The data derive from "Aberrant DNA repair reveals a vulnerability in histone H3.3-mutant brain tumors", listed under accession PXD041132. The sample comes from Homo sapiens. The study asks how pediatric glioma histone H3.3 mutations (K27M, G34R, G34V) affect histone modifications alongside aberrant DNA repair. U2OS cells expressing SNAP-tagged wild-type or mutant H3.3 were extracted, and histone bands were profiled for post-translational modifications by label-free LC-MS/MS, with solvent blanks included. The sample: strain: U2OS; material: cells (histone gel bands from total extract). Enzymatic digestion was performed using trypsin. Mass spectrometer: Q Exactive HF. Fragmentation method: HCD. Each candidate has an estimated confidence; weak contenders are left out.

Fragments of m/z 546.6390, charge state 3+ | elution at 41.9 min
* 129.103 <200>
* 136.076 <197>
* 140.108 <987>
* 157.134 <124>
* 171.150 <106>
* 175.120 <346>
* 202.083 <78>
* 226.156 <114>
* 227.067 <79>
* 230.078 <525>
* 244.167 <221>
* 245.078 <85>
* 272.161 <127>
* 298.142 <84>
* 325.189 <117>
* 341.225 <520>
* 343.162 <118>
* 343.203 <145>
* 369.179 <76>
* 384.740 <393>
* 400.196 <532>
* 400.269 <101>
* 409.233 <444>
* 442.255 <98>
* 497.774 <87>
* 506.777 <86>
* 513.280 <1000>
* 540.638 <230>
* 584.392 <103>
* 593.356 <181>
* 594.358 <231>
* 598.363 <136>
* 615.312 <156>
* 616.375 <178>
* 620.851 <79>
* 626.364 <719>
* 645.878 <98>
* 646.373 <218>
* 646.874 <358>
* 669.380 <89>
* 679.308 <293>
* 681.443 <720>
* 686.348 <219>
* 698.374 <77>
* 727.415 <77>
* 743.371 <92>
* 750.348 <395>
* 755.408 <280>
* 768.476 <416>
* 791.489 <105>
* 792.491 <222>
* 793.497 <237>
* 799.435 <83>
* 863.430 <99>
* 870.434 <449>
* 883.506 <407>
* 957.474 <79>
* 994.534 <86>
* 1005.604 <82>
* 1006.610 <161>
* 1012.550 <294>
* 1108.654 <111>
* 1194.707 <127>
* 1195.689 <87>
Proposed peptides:
- RAGDLLEDSPK(+56.03)RPK (prob. 90%)
Chemical formula: C70H120N22O23
Share of listed intensity explained: 49%
Bond coverage: 9 of 13
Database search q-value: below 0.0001
Protein match: Hepatoma-derived growth factor (HDGF, P51858)
Position in protein: 157-170
Labelled peaks:
129.103 → y1-H2O
226.156 → y2-H2O
227.067 → int. ED-H2O
244.167 → y2
245.078 → int. ED
341.225 → y5++
384.740 → y6++
400.196 → b4
400.269 → y3
442.255 → y7++
497.774 → y8-H2O++
506.777 → y8++
513.280 → b5
540.638 → precursor-H2O+++
584.392 → y4
626.364 → b6
681.443 → y5
727.415 → a7
755.408 → b7
768.476 → y6
870.434 → b8
883.506 → y7
957.474 → b9
994.534 → y8-H2O
1012.550 → y8